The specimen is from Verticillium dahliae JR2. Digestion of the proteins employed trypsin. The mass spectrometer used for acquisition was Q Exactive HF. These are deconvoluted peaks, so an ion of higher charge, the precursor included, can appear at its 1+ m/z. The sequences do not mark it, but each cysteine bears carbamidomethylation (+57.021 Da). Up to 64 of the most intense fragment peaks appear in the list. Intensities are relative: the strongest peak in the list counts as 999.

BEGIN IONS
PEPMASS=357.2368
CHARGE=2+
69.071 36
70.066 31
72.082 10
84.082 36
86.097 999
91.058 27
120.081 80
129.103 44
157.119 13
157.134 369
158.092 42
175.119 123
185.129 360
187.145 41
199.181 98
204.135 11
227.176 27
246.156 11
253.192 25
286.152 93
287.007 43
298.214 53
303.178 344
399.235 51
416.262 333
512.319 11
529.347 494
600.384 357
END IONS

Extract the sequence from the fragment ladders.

The precursor at m/z 357.2368 with charge 2+ has a neutral mass of 712.459 Da.

y ions: C-terminus first, starting mass water plus a proton (19.018):
y1 175.119: +156.101 = R
y2 246.156: +71.037 = A
y3 303.178: +57.022 = G
y4 416.262: +113.084 = L/I
y5 529.347: +113.085 = L/I
y6 600.384: +71.037 = A
From the last y ion up to MH+: 113.08 = L/I

Beginning at a proton (1.007), read the b ions from the N-terminus:
b2 185.129: +184.122 = a gap that may be A + L/I (this step gives no order)
b3 298.214: +113.085 = L/I

Calculated mass 712.460 Da; matched peptide IALIGAR. Note that the steps do not separate L from I.

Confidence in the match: 0.99
Fragment ions:
y1 175.119
y2 246.156
y3 303.178
y4 416.262
y5 529.347
y6 600.384
b2 185.129
b3 298.214
y1-NH3 158.092
y3-NH3 286.152
y4-NH3 399.235
y5-NH3 512.319
a2 157.134
int LI-CO 199.181
int LI 227.176
imm. L/I 86.097